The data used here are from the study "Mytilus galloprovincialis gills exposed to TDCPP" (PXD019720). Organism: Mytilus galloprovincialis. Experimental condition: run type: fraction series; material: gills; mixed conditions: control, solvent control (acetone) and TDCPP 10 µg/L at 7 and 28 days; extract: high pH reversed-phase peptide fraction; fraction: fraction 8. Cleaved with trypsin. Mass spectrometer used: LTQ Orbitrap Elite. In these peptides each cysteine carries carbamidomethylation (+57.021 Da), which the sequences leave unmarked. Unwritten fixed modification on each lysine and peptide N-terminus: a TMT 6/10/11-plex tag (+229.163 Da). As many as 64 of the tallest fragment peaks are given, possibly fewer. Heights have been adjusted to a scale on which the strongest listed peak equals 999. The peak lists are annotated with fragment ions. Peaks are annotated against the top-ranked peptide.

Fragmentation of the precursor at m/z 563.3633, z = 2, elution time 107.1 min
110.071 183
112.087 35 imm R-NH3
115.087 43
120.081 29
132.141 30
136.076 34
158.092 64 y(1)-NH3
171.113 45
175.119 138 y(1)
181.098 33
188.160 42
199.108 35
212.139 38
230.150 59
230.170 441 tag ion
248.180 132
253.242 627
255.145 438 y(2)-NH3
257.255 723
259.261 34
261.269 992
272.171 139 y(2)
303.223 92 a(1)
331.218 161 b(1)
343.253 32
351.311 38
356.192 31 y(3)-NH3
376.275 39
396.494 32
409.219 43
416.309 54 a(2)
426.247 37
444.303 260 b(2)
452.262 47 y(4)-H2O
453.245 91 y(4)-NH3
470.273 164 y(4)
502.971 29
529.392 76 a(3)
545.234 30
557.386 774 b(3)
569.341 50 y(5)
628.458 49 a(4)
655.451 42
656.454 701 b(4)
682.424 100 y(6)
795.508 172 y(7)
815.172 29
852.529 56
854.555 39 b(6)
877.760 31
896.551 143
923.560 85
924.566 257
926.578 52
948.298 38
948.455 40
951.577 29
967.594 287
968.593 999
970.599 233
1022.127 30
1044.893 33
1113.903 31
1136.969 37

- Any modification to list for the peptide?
  No, none to report.

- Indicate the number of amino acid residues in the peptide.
  8 residues long.

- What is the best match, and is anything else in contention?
  TLLVPTPR, very high, 99%